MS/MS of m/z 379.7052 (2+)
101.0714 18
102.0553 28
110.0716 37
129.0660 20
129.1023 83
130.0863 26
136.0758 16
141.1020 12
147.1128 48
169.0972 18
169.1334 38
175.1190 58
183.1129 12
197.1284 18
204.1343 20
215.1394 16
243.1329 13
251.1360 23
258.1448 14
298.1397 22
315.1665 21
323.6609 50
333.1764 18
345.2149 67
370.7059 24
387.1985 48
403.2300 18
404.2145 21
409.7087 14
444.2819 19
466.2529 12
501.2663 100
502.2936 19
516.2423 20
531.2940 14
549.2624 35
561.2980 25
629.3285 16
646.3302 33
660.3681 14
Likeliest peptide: SGLPAEGK
Match confidence: confident
Modifications: none
Molecular formula: C32H55N9O12
Theoretical neutral mass: 757.3970 Da
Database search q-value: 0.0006
Protein match: Bcl-2-like protein 13 (Bcl2l13, P59017)
Taxon: Mus musculus
Precursor neutral mass: 757.396 Da
Ions assigned:
101.0714 18 n/a
102.0553 28 imm(E)
110.0716 37 n/a
129.0660 20 n/a
129.1023 83 y1-H2O
130.0863 26 y1-NH3
136.0758 16 n/a
141.1020 12 n/a
147.1128 48 y1
169.0972 18 n/a
169.1334 38 n/a
175.1190 58 n/a
183.1129 12 n/a
197.1284 18 n/a
204.1343 20 y2
215.1394 16 n/a
243.1329 13 n/a
251.1360 23 y5++
258.1448 14 b3
298.1397 22 internal-PAE
315.1665 21 y3-H2O
323.6609 50 n/a
333.1764 18 y3
345.2149 67 n/a
370.7059 24 n/a
387.1985 48 n/a
403.2300 18 n/a
404.2145 21 y4
409.7087 14 n/a
444.2819 19 n/a
466.2529 12 n/a
501.2663 100 y5
502.2936 19 n/a
516.2423 20 n/a
531.2940 14 n/a
549.2624 35 n/a
561.2980 25 n/a
629.3285 16 n/a
646.3302 33 n/a
660.3681 14 n/a

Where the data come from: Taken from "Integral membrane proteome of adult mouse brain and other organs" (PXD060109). Sample origin: Mus musculus. Conditions of this sample: genotype: wild type; material: kidney; extract: integral membrane fraction (carbonate-extracted); time: adult. Protein digestion was performed with trypsin.